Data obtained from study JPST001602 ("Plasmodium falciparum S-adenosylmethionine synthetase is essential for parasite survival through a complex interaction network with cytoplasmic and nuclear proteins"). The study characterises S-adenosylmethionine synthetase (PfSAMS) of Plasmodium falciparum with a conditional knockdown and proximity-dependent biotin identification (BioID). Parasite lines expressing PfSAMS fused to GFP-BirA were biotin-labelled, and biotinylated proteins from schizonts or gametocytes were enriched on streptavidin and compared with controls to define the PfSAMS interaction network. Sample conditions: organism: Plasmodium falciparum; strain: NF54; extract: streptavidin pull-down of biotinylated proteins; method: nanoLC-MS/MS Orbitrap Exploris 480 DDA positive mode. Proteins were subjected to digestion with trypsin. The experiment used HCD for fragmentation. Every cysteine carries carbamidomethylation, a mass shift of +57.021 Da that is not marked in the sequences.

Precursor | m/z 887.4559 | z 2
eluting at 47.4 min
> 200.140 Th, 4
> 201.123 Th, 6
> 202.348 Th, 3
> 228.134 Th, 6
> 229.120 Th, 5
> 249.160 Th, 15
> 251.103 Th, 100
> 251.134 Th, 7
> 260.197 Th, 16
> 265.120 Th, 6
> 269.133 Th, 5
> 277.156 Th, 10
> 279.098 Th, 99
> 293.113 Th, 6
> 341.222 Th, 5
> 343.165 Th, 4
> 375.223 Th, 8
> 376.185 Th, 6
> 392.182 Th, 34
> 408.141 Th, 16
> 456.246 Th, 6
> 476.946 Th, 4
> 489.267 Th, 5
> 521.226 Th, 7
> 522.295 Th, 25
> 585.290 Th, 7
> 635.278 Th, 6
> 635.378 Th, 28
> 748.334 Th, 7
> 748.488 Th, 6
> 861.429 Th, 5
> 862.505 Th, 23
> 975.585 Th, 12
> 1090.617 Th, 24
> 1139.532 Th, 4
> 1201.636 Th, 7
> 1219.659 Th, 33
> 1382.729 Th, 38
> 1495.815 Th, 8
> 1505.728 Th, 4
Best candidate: DYIYEDINILFDLK
Confidence: high, 99%
Modified residues: none
Formula: C84H124N16O26
Monoisotopic mass: 1772.8873 Da
Precursor error: +5.6 ppm
Intensity explained: 89%
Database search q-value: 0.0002
Precursor neutral mass: 1772.897 Da
Stretches of unproven order: D1-Y2, N8-I9, L13-K14
Annotated peaks: {"200.14": "int(IN-CO)", "201.12": "int(DI-CO)", "228.13": "int(IN)", "229.12": "int(DI)", "249.16": "int(YI-CO)", "251.10": "a2", "260.20": "y2", "265.12": "int(YE-CO)", "277.16": "int(YI)", "279.10": "b2", "293.11": "int(YE)", "341.22": "int(INI)", "375.22": "y3", "376.19": "int(LFD)", "392.18": "b3", "408.14": "int(YED)", "456.25": "int(DINI)", "521.23": "int(IYED)", "522.30": "y4", "635.38": "y5", "862.51": "y7", "975.59": "y8", "1090.62": "y9", "1139.53": "b9", "1219.66": "y10", "1382.73": "y11", "1495.82": "y12"}